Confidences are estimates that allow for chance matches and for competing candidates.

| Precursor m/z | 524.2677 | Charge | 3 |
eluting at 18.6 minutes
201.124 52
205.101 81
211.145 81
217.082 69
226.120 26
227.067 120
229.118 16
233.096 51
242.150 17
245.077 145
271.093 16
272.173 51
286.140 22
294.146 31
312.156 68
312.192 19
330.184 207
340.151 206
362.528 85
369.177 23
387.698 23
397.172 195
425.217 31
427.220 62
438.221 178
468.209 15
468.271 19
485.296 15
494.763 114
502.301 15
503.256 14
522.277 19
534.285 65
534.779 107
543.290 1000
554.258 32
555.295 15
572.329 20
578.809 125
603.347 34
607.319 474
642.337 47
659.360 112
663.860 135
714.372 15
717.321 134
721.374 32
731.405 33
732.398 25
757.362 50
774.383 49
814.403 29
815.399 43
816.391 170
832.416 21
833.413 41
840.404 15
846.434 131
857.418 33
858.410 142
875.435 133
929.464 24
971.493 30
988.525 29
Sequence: EDLGAPLTDSSGRPR (prob. 99%)
PTMs: none; Elemental formula: C64H107N21O25; Calculated mass: 1569.7747 Da; Error: +4.2 ppm; Backbone bonds with an ion: 12 of 14; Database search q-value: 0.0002
Marked peaks:
| m/z | ion |
|---|---|
| 211.15 | int PL |
| 217.08 | a2 |
| 226.12 | int GAP |
| 227.07 | b2-H2O |
| 229.12 | int DL |
| 242.15 | int LGA |
| 245.08 | b2 |
| 272.17 | y2 |
| 286.14 | int DLG |
| 312.19 | int PLT |
| 330.18 | y6 2+ |
| 340.15 | b3-H2O |
| 387.70 | y7 2+ |
| 397.17 | b4-H2O |
| 427.22 | int PLTD |
| 438.22 | y8 2+ |
| 468.21 | b5-H2O |
| 468.27 | y4-NH3 |
| 485.30 | y4 |
| 494.76 | y9 2+ |
| 534.29 | y10-H2O 2+ |
| 534.78 | y10-NH3 2+ |
| 543.29 | y10 2+ |
| 572.33 | y5 |
| 578.81 | y11 2+ |
| 607.32 | y12 2+ |
| 642.34 | y6-NH3 |
| 659.36 | y6 |
| 663.86 | y13 2+ |
| 721.37 | y14 2+ |
| 757.36 | y7-NH3 |
| 774.38 | y7 |
| 857.42 | y8-H2O |
| 858.41 | y8-NH3 |
| 875.44 | y8 |
| 971.49 | y9-NH3 |
| 988.53 | y9 |
Likely interfering peptide: TVDQTVLDR [z=2] - b2 201.12, y4 502.30, y5 603.35, y6 731.41, y7 846.43

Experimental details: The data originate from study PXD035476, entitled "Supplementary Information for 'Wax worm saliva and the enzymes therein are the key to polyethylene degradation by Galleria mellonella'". The sample comes from Galleria mellonella. Sample conditions: material: saliva; time: larva; medium: beeswax. The sample was digested using trypsin. The instrument in this experiment was Q Exactive HF.